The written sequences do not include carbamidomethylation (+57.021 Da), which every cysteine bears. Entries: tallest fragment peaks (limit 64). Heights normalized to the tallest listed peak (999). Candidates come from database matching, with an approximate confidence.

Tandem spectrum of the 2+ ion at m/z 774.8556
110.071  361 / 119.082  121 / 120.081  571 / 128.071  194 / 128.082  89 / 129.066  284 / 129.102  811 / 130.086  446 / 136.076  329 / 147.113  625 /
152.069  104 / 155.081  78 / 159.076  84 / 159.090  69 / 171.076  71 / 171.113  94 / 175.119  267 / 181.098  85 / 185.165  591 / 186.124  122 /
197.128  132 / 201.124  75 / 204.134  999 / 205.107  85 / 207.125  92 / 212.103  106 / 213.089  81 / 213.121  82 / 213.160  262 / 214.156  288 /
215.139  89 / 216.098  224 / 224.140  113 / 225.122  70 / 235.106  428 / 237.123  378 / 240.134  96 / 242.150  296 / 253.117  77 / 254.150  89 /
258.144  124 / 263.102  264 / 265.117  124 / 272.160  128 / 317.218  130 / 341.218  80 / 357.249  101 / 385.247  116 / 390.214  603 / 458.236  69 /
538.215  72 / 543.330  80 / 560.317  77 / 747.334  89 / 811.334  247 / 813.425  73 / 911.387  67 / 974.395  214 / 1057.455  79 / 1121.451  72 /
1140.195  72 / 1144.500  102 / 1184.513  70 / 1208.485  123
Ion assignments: 147.113 is y1, 538.215 is y4, 811.334 is y6, 974.395 is y7, 1121.451 is y8, 1208.485 is y9, 213.160 is b2, 341.218 is b3, 129.102 is y1-H2O, 130.086 is y1-NH3, 747.334 is y6-CH4SO, 1144.500 is y9-CH4SO, 185.165 is a2, 120.081 is imm. F, 136.076 is imm. Y
Call: VLQSFYCLM[+15.9949]EDK
Assignment confidence: 99%
Modified residues: oxidation on M9
Elemental formula: C68H105N15O22S2
Calculated monoisotopic mass: 1547.7000 Da
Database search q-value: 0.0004
Protein match: dTMP kinase (DTYMK, A0A674H3H3)
Location: 178-189
Order not shown by the fragments: V1-L2, C7-L8, M9-D11

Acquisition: The sample was obtained from Taeniopygia guttata. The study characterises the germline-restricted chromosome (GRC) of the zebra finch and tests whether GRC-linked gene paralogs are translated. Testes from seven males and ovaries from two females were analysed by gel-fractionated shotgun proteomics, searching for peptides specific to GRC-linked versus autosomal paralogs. Conditions of this sample: run type: fraction series; extract: RIPA buffer protein extract, SDS-PAGE in-gel tryptic digest. Proteolysis: trypsin. Spectra were recorded on Q Exactive using HCD fragmentation.